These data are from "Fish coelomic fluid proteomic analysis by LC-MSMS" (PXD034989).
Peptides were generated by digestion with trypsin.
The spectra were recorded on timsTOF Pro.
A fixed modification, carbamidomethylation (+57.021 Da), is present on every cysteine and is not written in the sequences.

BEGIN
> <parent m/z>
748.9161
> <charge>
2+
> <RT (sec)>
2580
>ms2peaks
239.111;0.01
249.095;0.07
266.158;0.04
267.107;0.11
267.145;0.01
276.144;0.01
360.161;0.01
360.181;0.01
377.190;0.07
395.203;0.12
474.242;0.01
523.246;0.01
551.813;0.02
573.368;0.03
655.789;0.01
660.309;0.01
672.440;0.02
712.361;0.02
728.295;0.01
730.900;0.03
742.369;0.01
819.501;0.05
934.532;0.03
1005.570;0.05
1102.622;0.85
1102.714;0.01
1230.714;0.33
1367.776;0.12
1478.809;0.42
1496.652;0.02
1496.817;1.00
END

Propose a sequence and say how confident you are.
  EHKPADFVTVVVR (99%)

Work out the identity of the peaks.
573.368 is y5 | 672.440 is y6 | 819.501 is y7 | 934.532 is y8 | 1005.570 is y9 | 1102.622 is y10 | 551.813 is y10++ | 1230.714 is y11 | 1367.776 is y12 | 267.107 is b2 | 395.203 is b3 | 249.095 is b2-H2O | 377.190 is b3-H2O | 474.242 is b4-H2O | 660.309 is b6-H2O | 239.111 is a2 | 1496.817 is precursor | 266.158 is int HK

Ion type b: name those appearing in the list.
b2 and b3.

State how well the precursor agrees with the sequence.
Computed m/z 748.9146, giving +2.0 ppm error.

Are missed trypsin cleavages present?
Count: 0.